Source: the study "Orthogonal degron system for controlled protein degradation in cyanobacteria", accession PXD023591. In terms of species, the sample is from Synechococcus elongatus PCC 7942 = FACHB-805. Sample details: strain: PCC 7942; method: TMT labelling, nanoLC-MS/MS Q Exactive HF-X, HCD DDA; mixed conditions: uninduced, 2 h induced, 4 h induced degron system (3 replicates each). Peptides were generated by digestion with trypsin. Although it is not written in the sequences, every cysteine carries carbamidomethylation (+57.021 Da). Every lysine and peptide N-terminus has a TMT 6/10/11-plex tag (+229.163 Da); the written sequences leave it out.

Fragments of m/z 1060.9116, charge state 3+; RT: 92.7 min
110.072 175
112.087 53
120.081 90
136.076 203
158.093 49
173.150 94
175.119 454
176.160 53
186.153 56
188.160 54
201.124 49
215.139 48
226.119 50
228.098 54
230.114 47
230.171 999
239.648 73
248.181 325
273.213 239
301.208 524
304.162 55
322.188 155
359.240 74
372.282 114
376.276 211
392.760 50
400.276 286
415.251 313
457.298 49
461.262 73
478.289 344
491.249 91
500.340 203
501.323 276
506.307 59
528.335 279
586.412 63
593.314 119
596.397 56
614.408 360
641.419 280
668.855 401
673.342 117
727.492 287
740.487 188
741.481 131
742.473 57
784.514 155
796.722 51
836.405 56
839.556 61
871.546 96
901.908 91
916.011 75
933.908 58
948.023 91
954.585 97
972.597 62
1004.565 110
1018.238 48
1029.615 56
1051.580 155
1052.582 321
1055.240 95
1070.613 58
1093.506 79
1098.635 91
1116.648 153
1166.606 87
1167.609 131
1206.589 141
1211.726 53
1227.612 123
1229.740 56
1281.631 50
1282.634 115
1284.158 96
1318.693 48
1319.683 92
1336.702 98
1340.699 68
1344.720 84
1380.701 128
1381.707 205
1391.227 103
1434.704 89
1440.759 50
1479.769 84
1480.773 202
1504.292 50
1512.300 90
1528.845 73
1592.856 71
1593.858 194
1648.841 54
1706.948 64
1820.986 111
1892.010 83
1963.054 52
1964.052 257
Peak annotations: 175.119: y1 +R, 322.188: y2 +F, 478.289: y3 +R, 239.648: y3(2+), 593.314: y4 +D, 491.249: y7(2+) +QYP, 1336.702: y10 +ILE, 668.855: y10(2+), 1227.612: y22(2+), 1284.158: y23(2+) +L, 1340.699: y24(2+) +L, 1391.227: y25(2+) +T, 1440.759: y26(2+) +V, 301.208: b1 +A, 400.276: b2 +V, 501.323: b3 +T, 614.408: b4 +L, 727.492: b5 +L, 784.514: b6 +G, 871.546: b7 +S, 972.597: b8 +T, 1029.615: b9 +G, 1116.648: b10 +S, 1229.740: b11 +I, 158.093: y1-17, 461.262: y3-17, 673.342: y5-17, 836.405: y6-17, 1093.506: y8-17, 1206.589: y9-17, 1318.693: y10-18, 1319.683: y10-17, 1434.704: y11-17, 1648.841: y13-17, 596.397: b4-18, 954.585: b8-18, 1098.635: b10-18, 1211.726: b11-18, 273.213: a1, 372.282: a2, 586.412: a4, 1055.240: precursor-17(3+), 201.124: VT internal, 215.139: TL internal, 230.114: TQ internal, 112.087: imm R-17, 120.081: imm F, 136.076: imm Y, 230.171: intact tag
Leading candidate: AVTLLGSTGSIGTQTLDILEQYPDRFR, 99%
Error: +3.2 ppm; Explained intensity: 56%; Bond coverage: 17 of 26; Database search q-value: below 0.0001; Protein match: 1-deoxy-D-xylulose 5-phosphate reductoisomerase (dxr, Q31N26); Location: 3-29
Looks chimeric with: ANILVVDDSSLYLELAR, charge 2, m/z 1060.59; its peaks: 359.240: y3, 415.251: b2, 528.335: b3, 641.419: b4, 740.487: b5, 839.556: b6, 1051.580: y9, 1166.606: y10, 1281.631: y11, 1380.701: y12, 1479.769: y13, 1592.856: y14